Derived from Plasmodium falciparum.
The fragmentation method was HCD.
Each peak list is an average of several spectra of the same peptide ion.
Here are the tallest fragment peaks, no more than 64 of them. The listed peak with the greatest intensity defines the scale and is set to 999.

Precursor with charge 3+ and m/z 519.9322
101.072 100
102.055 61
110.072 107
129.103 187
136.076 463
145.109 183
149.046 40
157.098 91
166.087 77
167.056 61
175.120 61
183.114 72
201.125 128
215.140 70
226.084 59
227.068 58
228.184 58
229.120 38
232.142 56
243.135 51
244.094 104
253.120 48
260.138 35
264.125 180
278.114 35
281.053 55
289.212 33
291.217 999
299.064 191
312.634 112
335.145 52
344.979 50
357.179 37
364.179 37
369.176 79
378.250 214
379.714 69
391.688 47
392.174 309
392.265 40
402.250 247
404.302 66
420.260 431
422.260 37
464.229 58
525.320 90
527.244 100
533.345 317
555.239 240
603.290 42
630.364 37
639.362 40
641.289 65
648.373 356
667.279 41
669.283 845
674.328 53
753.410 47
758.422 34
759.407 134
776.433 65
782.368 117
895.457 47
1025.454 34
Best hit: (+144.10)-SC(+57.02)YNIQDLEK(+144.10) (confidence 0.99)
Modifications: an iTRAQ 4-plex tag on the N-terminus, carbamidomethylation on C2 and an iTRAQ 4-plex tag on K10 | Calculated mass: 1556.7748 Da | Explained intensity: 70% | Bond coverage: 9 of 9 | Residues the ladder does not order: none
Explained peaks: 291.217 -> y1 +K(+144.10), 420.260 -> y2 +E, 533.345 -> y3 +L, 648.373 -> y4 +D, 776.433 -> y5 +Q, 232.142 -> b1 +(+144.10)-S, 392.174 -> b2 +C(+57.02), 555.239 -> b3 +Y, 669.283 -> b4 +N, 782.368 -> b5 +I, 1025.454 -> b7 +QD, 402.250 -> y2-H2O, 630.364 -> y4-H2O, 758.422 -> y5-H2O, 759.407 -> y5-NH3, 379.714 -> y5-H2O++, 364.179 -> a2, 527.244 -> a3, 641.289 -> a4, 201.125 -> internal-DL-CO, 215.140 -> internal-LE-CO, 229.120 -> internal-DL, 243.135 -> internal-LE, 244.094 -> internal-QD, 278.114 -> internal-YN, 357.179 -> internal-IQD, 101.072 -> Q immonium, 102.055 -> E immonium, 136.076 -> Y immonium, 145.109 -> cleaved tag